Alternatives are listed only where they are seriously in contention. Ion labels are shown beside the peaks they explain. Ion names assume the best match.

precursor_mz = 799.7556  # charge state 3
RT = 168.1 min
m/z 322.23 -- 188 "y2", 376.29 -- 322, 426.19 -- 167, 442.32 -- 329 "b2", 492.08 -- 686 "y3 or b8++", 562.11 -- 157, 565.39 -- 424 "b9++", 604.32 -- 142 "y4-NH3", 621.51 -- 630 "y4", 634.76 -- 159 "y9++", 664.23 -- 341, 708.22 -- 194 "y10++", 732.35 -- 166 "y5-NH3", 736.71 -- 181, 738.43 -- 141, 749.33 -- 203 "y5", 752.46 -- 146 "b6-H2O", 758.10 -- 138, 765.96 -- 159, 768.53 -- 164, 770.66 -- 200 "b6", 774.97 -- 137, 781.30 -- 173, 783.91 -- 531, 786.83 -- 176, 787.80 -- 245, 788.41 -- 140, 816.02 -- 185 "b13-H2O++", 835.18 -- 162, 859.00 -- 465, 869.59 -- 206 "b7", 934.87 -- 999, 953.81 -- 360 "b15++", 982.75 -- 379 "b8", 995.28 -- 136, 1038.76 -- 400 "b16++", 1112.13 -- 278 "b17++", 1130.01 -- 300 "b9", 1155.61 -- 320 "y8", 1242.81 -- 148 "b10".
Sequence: (+229.16)-VLPGSSVLFLC(+57.02)DMQEK(+42.01)FR
How sure: 99%
Runners-up: nothing close
Elemental formula: C105[13C]4H174N25[15N]O30S2; Calculated monoisotopic mass: 2396.2435 Da; Precursor error: +0.6 ppm; Share of listed intensity explained: 55%; Bond coverage: 11 of 17; From protein: Isochorismatase domain-containing protein 2 (ISOC2, Q96AB3); Precursor neutral mass: 2396.245 Da; Order taken from the database: V1-L2, P3-S6, C11-M13

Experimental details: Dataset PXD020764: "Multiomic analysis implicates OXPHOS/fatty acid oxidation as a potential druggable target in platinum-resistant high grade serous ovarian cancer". Biological source: Homo sapiens. Sample conditions: material: cells; health: high grade serous ovarian cancer; extract: acetyl-lysine peptide enrichment (acetylome); multiplexed conditions: cell line pairs (platinum-sensitive and resistant), carboplatin 8 h, 24 h or vehicle, plus bridge channel. Proteins were proteolysed with trypsin. Setup: Orbitrap Fusion, CID. MS2 resolution: low (0.5 m/z tolerance).